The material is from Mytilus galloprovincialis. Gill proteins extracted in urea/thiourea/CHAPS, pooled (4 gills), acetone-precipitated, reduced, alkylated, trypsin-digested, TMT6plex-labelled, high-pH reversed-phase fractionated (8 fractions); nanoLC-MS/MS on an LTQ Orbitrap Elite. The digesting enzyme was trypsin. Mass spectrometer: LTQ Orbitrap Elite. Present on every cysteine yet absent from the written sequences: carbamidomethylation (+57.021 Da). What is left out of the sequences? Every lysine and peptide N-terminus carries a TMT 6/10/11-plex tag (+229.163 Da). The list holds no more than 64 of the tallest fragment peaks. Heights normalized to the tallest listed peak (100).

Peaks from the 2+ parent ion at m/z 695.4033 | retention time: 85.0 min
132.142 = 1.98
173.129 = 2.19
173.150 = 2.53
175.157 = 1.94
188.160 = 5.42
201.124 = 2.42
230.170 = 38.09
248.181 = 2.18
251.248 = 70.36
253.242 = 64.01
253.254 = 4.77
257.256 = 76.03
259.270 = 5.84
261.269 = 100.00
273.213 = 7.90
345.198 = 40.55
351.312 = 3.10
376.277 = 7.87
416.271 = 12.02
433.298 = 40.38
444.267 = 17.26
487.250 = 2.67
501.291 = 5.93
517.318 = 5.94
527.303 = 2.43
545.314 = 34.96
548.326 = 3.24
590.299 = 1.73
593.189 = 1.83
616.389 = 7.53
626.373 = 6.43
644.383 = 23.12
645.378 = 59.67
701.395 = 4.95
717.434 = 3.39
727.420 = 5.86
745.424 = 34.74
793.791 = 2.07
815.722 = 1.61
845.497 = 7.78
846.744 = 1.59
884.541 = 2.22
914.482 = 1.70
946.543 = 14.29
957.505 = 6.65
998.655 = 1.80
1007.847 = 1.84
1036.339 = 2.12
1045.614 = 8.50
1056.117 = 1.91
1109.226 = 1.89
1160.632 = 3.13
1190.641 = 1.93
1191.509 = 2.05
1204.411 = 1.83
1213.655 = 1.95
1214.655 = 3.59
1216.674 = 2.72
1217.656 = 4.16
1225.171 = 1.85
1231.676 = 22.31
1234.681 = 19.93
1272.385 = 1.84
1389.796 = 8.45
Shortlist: {"DVTVTPDGK": "high, 99%"}
Modifications: only the fixed ones
Molecular formula: C55[13C]8H106N12[15N]2O20
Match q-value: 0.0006
Measured neutral mass: 1388.792 Da
Interpreted peaks:
* 645.378 = y4
* 345.198 = b1
* 433.298 = y2
* 230.170 = intact tag
* 545.314 = b3
* 745.424 = b5
* 644.383 = b4
* 444.267 = b2
* 946.543 = y7
* 416.271 = a2
* 1045.614 = y8
* 1389.796 = prec
* 376.277 = y1
* 845.497 = y6
* 616.389 = a4
* 957.505 = b7
* 626.373 = b4-H2O
* 517.318 = a3
* 727.420 = b5-H2O
* 717.434 = a5
* 548.326 = y3
* 527.303 = b3-H2O